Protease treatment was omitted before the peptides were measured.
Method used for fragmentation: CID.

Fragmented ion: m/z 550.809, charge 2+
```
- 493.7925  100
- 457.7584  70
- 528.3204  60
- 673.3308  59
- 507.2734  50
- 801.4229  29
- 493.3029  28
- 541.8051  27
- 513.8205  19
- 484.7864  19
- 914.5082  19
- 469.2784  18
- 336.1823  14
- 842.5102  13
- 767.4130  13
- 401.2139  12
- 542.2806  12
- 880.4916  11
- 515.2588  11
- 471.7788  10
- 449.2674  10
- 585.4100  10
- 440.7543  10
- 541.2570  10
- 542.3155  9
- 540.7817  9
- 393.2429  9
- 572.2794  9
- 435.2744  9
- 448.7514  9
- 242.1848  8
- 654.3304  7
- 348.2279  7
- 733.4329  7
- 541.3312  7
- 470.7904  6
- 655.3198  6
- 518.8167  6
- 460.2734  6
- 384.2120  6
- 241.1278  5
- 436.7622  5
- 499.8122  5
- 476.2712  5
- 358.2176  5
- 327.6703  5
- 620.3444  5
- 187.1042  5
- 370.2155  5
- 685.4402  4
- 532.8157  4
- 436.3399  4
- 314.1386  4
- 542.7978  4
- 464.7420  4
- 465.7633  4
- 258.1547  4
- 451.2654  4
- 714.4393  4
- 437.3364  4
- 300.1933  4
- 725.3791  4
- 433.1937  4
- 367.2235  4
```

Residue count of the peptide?
Peptide length = 9 residues.

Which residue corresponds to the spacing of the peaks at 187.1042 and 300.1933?
Here the gap is 113.0891, a match for leucine or isoleucine (L/I) with its residue mass of 113.0841.

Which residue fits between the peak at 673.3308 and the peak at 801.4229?
For a gap of 128.0921, the match is lysine (K), with residue mass 128.0950.

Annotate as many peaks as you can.
- y4, 572.2794
- y5 +T, 673.3308
- y6 +K, 801.4229
- y6++, 401.2139
- y7 +L, 914.5082
- y7++, 457.7584
- b2 +SV, 187.1042
- b3 +L, 300.1933
- b6 +KTR, 685.4402
- b8++ +FS, 460.2734
- y5-H2O, 655.3198
- y7-H2O++, 448.7514
- b8-H2O++, 451.2654
- parent-H2O++, 541.8051

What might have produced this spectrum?
#1 SVLKTRFSY - confident, 99%

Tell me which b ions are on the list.
b2, b3, b6 and b8.